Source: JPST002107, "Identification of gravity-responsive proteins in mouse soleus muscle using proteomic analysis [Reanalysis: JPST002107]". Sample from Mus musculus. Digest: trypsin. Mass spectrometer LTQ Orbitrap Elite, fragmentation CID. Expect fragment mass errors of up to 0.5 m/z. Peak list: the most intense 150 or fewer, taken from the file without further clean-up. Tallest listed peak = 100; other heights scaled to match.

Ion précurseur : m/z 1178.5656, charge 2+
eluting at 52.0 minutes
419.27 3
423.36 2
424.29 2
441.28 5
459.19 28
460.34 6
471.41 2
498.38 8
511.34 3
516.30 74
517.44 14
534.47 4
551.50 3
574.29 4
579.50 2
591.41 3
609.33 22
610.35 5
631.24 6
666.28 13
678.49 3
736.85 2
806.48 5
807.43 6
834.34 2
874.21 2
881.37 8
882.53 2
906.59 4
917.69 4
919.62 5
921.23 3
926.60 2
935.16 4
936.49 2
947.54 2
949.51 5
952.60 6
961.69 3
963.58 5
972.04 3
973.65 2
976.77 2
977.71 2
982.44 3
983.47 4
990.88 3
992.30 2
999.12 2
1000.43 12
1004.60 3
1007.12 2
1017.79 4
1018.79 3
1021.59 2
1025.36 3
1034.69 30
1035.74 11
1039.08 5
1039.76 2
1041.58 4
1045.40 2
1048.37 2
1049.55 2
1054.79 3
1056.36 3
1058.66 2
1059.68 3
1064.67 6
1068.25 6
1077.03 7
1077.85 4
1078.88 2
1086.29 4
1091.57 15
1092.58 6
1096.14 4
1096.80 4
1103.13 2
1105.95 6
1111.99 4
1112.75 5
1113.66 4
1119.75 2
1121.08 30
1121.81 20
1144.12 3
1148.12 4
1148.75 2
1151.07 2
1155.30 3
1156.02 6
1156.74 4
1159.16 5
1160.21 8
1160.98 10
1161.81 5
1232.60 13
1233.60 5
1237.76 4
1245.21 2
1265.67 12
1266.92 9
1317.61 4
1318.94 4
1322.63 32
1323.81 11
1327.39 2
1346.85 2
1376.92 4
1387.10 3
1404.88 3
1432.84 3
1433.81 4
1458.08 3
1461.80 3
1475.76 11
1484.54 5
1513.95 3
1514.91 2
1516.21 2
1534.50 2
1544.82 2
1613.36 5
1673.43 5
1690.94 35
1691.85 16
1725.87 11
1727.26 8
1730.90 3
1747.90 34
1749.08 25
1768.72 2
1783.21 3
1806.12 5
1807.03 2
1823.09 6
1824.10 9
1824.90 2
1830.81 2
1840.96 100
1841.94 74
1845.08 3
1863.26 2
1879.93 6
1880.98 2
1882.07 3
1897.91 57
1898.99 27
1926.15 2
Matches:
#1 DIKHDPSLQPWSASYDPGSAK[+57.0215]	60%
#2 DIKHDPSLQPWSASYD[+57.0215]PGSAK	15%
Observed mass: 2355.117 Da
Marked peaks, assuming the first: 1840.96 = b16+, 516.30 = y5+, 1841.94 = b16+ M+1, 1747.90 = y16+, 1322.63 = y12+, 1034.69 = b9+, 1121.08 = y20++, 1749.08 = y16+ M+1, 609.33 = b5+, 517.44 = y5+ M+1, 1000.43 = y18++, 1475.76 = b13+, 1323.81 = y12+ M+1, 1725.87 = b15+, 1035.74 = b9+ M+1, 881.37 = y8+, 631.24 = y6+, 952.60 = y9+, 610.35 = b5+ M+1, 906.59 = b8+, 1317.61 = b11+, 591.41 = b5-H2O+, 419.27 = y4+, 882.53 = y8+ M+1, 1544.82 = b14-H2O+